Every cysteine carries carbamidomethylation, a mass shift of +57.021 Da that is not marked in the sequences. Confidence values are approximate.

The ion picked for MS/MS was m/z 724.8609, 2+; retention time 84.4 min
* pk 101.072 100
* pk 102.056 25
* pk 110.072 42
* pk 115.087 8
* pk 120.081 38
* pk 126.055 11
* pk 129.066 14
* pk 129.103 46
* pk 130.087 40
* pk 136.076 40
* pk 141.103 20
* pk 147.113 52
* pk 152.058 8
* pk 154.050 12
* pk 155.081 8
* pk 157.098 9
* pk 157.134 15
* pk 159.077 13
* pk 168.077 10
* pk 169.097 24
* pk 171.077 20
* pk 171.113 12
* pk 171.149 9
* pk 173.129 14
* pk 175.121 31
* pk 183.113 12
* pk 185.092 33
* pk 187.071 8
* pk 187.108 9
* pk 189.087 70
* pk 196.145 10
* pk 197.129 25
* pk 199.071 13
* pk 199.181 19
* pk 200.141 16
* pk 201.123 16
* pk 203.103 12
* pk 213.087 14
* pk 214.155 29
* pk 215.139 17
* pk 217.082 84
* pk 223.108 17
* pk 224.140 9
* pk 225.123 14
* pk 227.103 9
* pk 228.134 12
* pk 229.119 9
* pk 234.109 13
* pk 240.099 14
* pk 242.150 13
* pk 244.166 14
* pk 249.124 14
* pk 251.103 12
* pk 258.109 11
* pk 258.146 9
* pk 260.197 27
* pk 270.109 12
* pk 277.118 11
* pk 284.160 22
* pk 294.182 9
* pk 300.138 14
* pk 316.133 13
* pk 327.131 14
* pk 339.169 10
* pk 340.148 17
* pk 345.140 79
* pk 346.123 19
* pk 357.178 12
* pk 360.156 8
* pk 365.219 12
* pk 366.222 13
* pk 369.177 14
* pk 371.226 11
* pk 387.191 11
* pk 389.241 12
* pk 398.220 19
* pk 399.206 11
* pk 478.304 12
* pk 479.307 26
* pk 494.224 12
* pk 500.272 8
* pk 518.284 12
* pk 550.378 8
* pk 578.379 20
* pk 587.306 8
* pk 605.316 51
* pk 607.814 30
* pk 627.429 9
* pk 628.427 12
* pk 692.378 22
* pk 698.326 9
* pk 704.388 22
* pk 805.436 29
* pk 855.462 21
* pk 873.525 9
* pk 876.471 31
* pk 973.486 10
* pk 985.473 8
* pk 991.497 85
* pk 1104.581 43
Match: SEQIDATVSEELK, 99%
Formula: C60H101N15O26
Calculated mass: 1447.7042 Da
Mass error: +2.1 ppm
Matched intensity: 46%
Bond coverage: 11 of 12
Protein match: Tripeptidyl-peptidase 2 (tpp-2, Q09541)
Residues: 1263-1275
Taxon: Caenorhabditis elegans
Peaks accounted for: 101.072 is imm Q, 102.056 is imm E, 129.103 is y1-H2O, 130.087 is y1-NH3, 147.113 is y1, 189.087 is a2, 199.071 is b2-H2O, 217.082 is b2, 260.197 is y2, 327.131 is b3-H2O, 345.140 is b3, 346.123 is int. SEE, 357.178 is int. QID, 371.226 is y3-H2O, 387.191 is int. DATV, 389.241 is y3, 500.272 is y4-H2O, 518.284 is y4, 587.306 is y5-H2O, 605.316 is y5, 607.814 is y11-H2O²⁺, 704.388 is y6, 805.436 is y7, 876.471 is y8, 973.486 is y9-H2O, 991.497 is y9, 1104.581 is y10

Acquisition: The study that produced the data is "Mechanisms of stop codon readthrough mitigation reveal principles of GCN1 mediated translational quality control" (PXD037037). Species in the dataset: Caenorhabditis elegans and Homo sapiens. Protease for the digest: trypsin. The fragmentation method was HCD, and the measurements were made on Q Exactive HF.